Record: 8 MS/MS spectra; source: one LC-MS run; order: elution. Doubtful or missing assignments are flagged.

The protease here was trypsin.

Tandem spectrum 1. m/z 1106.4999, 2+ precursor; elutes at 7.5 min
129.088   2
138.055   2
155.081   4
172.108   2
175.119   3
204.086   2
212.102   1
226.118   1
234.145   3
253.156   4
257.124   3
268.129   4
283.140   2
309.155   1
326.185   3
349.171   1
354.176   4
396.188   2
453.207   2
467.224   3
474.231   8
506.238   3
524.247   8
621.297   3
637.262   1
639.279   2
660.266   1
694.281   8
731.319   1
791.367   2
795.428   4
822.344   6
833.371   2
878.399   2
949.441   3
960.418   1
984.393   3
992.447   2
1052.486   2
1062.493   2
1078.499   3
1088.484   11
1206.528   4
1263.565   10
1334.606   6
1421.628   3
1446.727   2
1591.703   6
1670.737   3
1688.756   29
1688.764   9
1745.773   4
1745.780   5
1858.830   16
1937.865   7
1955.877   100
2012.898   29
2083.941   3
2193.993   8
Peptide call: unknown

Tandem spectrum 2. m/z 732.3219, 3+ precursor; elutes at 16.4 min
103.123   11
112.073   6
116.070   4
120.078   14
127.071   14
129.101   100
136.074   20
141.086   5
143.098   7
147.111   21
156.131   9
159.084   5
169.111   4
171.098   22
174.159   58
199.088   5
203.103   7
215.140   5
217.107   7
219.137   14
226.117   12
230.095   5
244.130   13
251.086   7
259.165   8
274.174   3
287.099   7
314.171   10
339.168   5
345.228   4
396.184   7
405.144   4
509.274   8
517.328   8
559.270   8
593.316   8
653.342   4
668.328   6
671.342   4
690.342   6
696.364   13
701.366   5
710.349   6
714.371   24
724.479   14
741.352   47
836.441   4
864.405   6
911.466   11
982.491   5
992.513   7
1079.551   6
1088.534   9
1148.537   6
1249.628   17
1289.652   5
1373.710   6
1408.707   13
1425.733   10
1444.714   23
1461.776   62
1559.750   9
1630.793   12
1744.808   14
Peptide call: GNDYNADDLQHDDKPWYK via the M+1 peak
Certainty: likely
Lower-ranked matches: none
Interpreted peaks:
103.123   11 = unknown
112.073   6 = unknown
116.070   4 = unknown
120.078   14 = unknown
127.071   14 = unknown
129.101   100 = unknown
136.074   20 = immonium Y
141.086   5 = unknown
143.098   7 = unknown
147.111   21 = y1
156.131   9 = unknown
159.084   5 = unknown
169.111   4 = unknown
171.098   22 = unknown
174.159   58 = unknown
199.088   5 = unknown
203.103   7 = unknown
215.140   5 = unknown
217.107   7 = unknown
219.137   14 = unknown
226.117   12 = unknown
230.095   5 = unknown
244.130   13 = unknown
251.086   7 = unknown
259.165   8 = unknown
274.174   3 = unknown
287.099   7 = b3
314.171   10 = unknown
339.168   5 = unknown
345.228   4 = unknown
396.184   7 = unknown
405.144   4 = unknown
509.274   8 = unknown
517.328   8 = unknown
559.270   8 = unknown
593.316   8 = y4
653.342   4 = unknown
668.328   6 = unknown
671.342   4 = unknown
690.342   6 = unknown
696.364   13 = unknown
701.366   5 = unknown
710.349   6 = unknown
714.371   24 = unknown
724.479   14 = unknown
741.352   47 = unknown
836.441   4 = y6
864.405   6 = y14-NH3++
911.466   11 = unknown
982.491   5 = unknown
992.513   7 = unknown
1079.551   6 = unknown
1088.534   9 = y8
1148.537   6 = unknown
1249.628   17 = unknown
1289.652   5 = unknown
1373.710   6 = unknown
1408.707   13 = unknown
1425.733   10 = unknown
1444.714   23 = y11
1461.776   62 = unknown
1559.750   9 = y12
1630.793   12 = y13
1744.808   14 = y14

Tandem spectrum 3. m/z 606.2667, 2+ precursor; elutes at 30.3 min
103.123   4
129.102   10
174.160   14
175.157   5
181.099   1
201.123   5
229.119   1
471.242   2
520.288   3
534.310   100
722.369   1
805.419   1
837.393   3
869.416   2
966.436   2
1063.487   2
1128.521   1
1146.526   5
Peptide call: M[+15.9949]PEDCVPTFR via the M+1 peak
Certainty: probable
Lower-ranked matches: none
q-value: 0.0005
Residues whose order the peaks leave open: C5-V6, P7-R10
Interpreted peaks:
103.123   4 = unknown
129.102   10 = unknown
174.160   14 = unknown
175.157   5 = unknown
181.099   1 = b2-CH4SO
201.123   5 = unknown
229.119   1 = unknown
471.242   2 = unknown
520.288   3 = y4
534.310   100 = unknown
722.369   1 = y6
805.419   1 = unknown
837.393   3 = y7
869.416   2 = unknown
966.436   2 = y8
1063.487   2 = y9
1128.521   1 = unknown
1146.526   5 = unknown

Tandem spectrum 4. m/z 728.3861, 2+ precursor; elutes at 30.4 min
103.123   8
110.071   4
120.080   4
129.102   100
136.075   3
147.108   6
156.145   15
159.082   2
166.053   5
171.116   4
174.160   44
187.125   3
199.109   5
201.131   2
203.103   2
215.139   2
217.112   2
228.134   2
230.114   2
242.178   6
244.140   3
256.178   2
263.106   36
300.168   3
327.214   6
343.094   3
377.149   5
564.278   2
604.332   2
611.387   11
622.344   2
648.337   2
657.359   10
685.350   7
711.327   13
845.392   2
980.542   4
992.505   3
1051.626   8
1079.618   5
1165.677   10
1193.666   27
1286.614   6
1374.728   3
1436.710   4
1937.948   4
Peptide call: IRDLLPANSVNPM[+15.9949]
Certainty: probable
Lower-ranked matches: none
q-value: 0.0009
Cleavage: one end was not made by the enzyme
Residues whose order the peaks leave open: I1-L5, P6-V10
Interpreted peaks:
103.123   8 = unknown
110.071   4 = unknown
120.080   4 = unknown
129.102   100 = unknown
136.075   3 = unknown
147.108   6 = unknown
156.145   15 = unknown
159.082   2 = unknown
166.053   5 = y1
171.116   4 = unknown
174.160   44 = unknown
187.125   3 = unknown
199.109   5 = y2-CH4SO
201.131   2 = unknown
203.103   2 = unknown
215.139   2 = unknown
217.112   2 = unknown
228.134   2 = unknown
230.114   2 = unknown
242.178   6 = unknown
244.140   3 = unknown
256.178   2 = unknown
263.106   36 = y2
300.168   3 = unknown
327.214   6 = unknown
343.094   3 = unknown
377.149   5 = y3
564.278   2 = unknown
604.332   2 = unknown
611.387   11 = b5
622.344   2 = unknown
648.337   2 = unknown
657.359   10 = unknown
685.350   7 = unknown
711.327   13 = unknown
845.392   2 = unknown
980.542   4 = unknown
992.505   3 = unknown
1051.626   8 = a10
1079.618   5 = b10
1165.677   10 = a11
1193.666   27 = b11
1286.614   6 = unknown
1374.728   3 = unknown
1436.710   4 = unknown
1937.948   4 = unknown

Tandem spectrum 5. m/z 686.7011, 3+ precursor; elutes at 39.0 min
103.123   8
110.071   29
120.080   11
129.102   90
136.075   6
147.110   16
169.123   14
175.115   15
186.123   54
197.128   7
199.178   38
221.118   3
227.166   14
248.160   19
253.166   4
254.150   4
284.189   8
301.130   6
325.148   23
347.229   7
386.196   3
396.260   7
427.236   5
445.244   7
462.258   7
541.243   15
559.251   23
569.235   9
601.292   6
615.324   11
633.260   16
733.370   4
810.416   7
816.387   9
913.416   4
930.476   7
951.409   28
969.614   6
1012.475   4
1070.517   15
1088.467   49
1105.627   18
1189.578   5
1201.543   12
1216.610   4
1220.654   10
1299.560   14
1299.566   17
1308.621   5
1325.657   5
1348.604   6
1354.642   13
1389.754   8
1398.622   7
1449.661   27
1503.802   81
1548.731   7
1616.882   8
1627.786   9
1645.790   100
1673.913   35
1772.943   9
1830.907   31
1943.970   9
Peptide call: LLGKPVTFLHDCVGDDVTK via the M+1 peak
Certainty: probable
Lower-ranked matches: none
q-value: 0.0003
Residues whose order the peaks leave open: G3-K4, D11-C12, V13-D15, T18-K19
Interpreted peaks:
103.123   8 = unknown
110.071   29 = immonium H
120.080   11 = immonium F
129.102   90 = y1-H2O
136.075   6 = unknown
147.110   16 = unknown
169.123   14 = unknown
175.115   15 = unknown
186.123   54 = unknown
197.128   7 = unknown
199.178   38 = a2
221.118   3 = unknown
227.166   14 = unknown
248.160   19 = y2
253.166   4 = unknown
254.150   4 = unknown
284.189   8 = unknown
301.130   6 = unknown
325.148   23 = unknown
347.229   7 = y3
386.196   3 = unknown
396.260   7 = LGKP internal
427.236   5 = unknown
445.244   7 = PVTF internal
462.258   7 = y4
541.243   15 = unknown
559.251   23 = unknown
569.235   9 = unknown
601.292   6 = unknown
615.324   11 = unknown
633.260   16 = unknown
733.370   4 = y7
810.416   7 = unknown
816.387   9 = unknown
913.416   4 = unknown
930.476   7 = unknown
951.409   28 = y9
969.614   6 = b9
1012.475   4 = unknown
1070.517   15 = unknown
1088.467   49 = y10
1105.627   18 = unknown
1189.578   5 = unknown
1201.543   12 = y11
1216.610   4 = unknown
1220.654   10 = unknown
1299.560   14 = unknown
1299.566   17 = unknown
1308.621   5 = unknown
1325.657   5 = unknown
1348.604   6 = y12
1354.642   13 = unknown
1389.754   8 = unknown
1398.622   7 = unknown
1449.661   27 = y13
1503.802   81 = unknown
1548.731   7 = y14
1616.882   8 = unknown
1627.786   9 = y15-H2O
1645.790   100 = y15
1673.913   35 = unknown
1772.943   9 = unknown
1830.907   31 = y17
1943.970   9 = y18

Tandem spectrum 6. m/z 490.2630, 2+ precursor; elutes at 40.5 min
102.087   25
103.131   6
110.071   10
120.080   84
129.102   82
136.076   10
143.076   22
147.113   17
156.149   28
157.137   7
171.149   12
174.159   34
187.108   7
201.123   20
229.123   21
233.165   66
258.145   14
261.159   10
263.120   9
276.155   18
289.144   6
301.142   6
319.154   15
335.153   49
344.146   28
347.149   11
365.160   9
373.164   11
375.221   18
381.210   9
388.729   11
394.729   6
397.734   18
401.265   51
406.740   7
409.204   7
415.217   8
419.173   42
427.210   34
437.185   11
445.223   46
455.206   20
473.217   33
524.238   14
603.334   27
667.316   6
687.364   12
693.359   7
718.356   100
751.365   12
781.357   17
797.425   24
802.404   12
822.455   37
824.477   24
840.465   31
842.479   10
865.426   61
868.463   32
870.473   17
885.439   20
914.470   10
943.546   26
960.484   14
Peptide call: LFDLDVEK via the M+1 peak
Certainty: confident
Lower-ranked matches: none
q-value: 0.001
Residues whose order the peaks leave open: L4-D5
Interpreted peaks:
102.087   25 = unknown
103.131   6 = unknown
110.071   10 = unknown
120.080   84 = immonium F
129.102   82 = y1-H2O
136.076   10 = unknown
143.076   22 = unknown
147.113   17 = y1
156.149   28 = unknown
157.137   7 = unknown
171.149   12 = unknown
174.159   34 = unknown
187.108   7 = unknown
201.123   20 = unknown
229.123   21 = unknown
233.165   66 = a2
258.145   14 = y2-H2O
261.159   10 = b2
263.120   9 = unknown
276.155   18 = y2
289.144   6 = unknown
301.142   6 = unknown
319.154   15 = unknown
335.153   49 = unknown
344.146   28 = DLD internal
347.149   11 = unknown
365.160   9 = unknown
373.164   11 = unknown
375.221   18 = y3
381.210   9 = unknown
388.729   11 = unknown
394.729   6 = unknown
397.734   18 = unknown
401.265   51 = unknown
406.740   7 = unknown
409.204   7 = unknown
415.217   8 = unknown
419.173   42 = unknown
427.210   34 = unknown
437.185   11 = unknown
445.223   46 = unknown
455.206   20 = unknown
473.217   33 = y4-NH3
524.238   14 = unknown
603.334   27 = y5
667.316   6 = unknown
687.364   12 = unknown
693.359   7 = unknown
718.356   100 = y6
751.365   12 = unknown
781.357   17 = unknown
797.425   24 = unknown
802.404   12 = unknown
822.455   37 = unknown
824.477   24 = unknown
840.465   31 = unknown
842.479   10 = unknown
865.426   61 = y7
868.463   32 = unknown
870.473   17 = unknown
885.439   20 = unknown
914.470   10 = unknown
943.546   26 = unknown
960.484   14 = unknown

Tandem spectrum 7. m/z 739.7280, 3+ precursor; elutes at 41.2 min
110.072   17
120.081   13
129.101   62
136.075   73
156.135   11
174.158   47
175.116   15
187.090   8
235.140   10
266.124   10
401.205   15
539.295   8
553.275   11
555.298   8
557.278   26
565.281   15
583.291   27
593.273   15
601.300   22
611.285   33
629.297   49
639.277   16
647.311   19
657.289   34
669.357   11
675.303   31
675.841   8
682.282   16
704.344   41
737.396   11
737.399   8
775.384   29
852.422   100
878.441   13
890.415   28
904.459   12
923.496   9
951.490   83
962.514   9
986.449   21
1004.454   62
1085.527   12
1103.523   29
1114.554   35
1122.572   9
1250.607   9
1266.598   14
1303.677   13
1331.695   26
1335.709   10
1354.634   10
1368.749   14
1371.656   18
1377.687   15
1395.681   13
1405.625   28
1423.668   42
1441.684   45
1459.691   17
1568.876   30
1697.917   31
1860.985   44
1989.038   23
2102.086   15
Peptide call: LNQYESIELTRPLLQQDR via the M+1 peak
Certainty: possible
Lower-ranked matches: none
Interpreted peaks:
110.072   17 = unknown
120.081   13 = unknown
129.101   62 = unknown
136.075   73 = immonium Y
156.135   11 = unknown
174.158   47 = unknown
175.116   15 = y1
187.090   8 = unknown
235.140   10 = unknown
266.124   10 = unknown
401.205   15 = unknown
539.295   8 = unknown
553.275   11 = unknown
555.298   8 = unknown
557.278   26 = unknown
565.281   15 = unknown
583.291   27 = unknown
593.273   15 = unknown
601.300   22 = unknown
611.285   33 = unknown
629.297   49 = unknown
639.277   16 = unknown
647.311   19 = unknown
657.289   34 = unknown
669.357   11 = unknown
675.303   31 = unknown
675.841   8 = unknown
682.282   16 = unknown
704.344   41 = unknown
737.396   11 = unknown
737.399   8 = unknown
775.384   29 = unknown
852.422   100 = unknown
878.441   13 = unknown
890.415   28 = unknown
904.459   12 = unknown
923.496   9 = unknown
951.490   83 = unknown
962.514   9 = unknown
986.449   21 = unknown
1004.454   62 = unknown
1085.527   12 = unknown
1103.523   29 = unknown
1114.554   35 = unknown
1122.572   9 = unknown
1250.607   9 = unknown
1266.598   14 = unknown
1303.677   13 = unknown
1331.695   26 = unknown
1335.709   10 = unknown
1354.634   10 = unknown
1368.749   14 = y11
1371.656   18 = unknown
1377.687   15 = unknown
1395.681   13 = unknown
1405.625   28 = unknown
1423.668   42 = unknown
1441.684   45 = unknown
1459.691   17 = unknown
1568.876   30 = y13
1697.917   31 = y14
1860.985   44 = y15
1989.038   23 = y16
2102.086   15 = unknown

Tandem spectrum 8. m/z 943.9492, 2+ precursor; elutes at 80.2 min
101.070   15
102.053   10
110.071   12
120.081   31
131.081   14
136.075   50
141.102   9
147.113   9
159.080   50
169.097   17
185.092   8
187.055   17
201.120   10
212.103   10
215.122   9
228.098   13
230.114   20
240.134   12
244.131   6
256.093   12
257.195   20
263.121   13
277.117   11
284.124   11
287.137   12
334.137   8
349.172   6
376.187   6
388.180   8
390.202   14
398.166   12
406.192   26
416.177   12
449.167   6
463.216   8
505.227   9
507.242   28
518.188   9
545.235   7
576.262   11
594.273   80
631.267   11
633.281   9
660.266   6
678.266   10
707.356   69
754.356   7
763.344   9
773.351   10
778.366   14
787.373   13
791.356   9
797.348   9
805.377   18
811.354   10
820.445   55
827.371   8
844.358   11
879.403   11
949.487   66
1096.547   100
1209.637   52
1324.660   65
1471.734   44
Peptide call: TGCGELDLFEILSTGSDK via the M+2 peak
Certainty: confident
Lower-ranked matches: none
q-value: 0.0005
Residues whose order the peaks leave open: T1-L6, S16-D17
Interpreted peaks:
101.070   15 = unknown
102.053   10 = unknown
110.071   12 = unknown
120.081   31 = immonium F
131.081   14 = a2
136.075   50 = unknown
141.102   9 = unknown
147.113   9 = y1
159.080   50 = unknown
169.097   17 = unknown
185.092   8 = unknown
187.055   17 = unknown
201.120   10 = unknown
212.103   10 = unknown
215.122   9 = unknown
228.098   13 = unknown
230.114   20 = unknown
240.134   12 = unknown
244.131   6 = y2-H2O
256.093   12 = unknown
257.195   20 = unknown
263.121   13 = unknown
277.117   11 = FE internal
284.124   11 = unknown
287.137   12 = unknown
334.137   8 = unknown
349.172   6 = y3
376.187   6 = DLF internal
388.180   8 = y4-H2O
390.202   14 = LFE internal
398.166   12 = unknown
406.192   26 = y4
416.177   12 = unknown
449.167   6 = unknown
463.216   8 = unknown
505.227   9 = DLFE internal
507.242   28 = y5
518.188   9 = unknown
545.235   7 = unknown
576.262   11 = y6-H2O
594.273   80 = y6
631.267   11 = unknown
633.281   9 = unknown
660.266   6 = unknown
678.266   10 = unknown
707.356   69 = y7
754.356   7 = unknown
763.344   9 = unknown
773.351   10 = unknown
778.366   14 = unknown
787.373   13 = unknown
791.356   9 = unknown
797.348   9 = unknown
805.377   18 = unknown
811.354   10 = unknown
820.445   55 = y8
827.371   8 = unknown
844.358   11 = unknown
879.403   11 = unknown
949.487   66 = y9
1096.547   100 = y10
1209.637   52 = y11
1324.660   65 = y12
1471.734   44 = unknown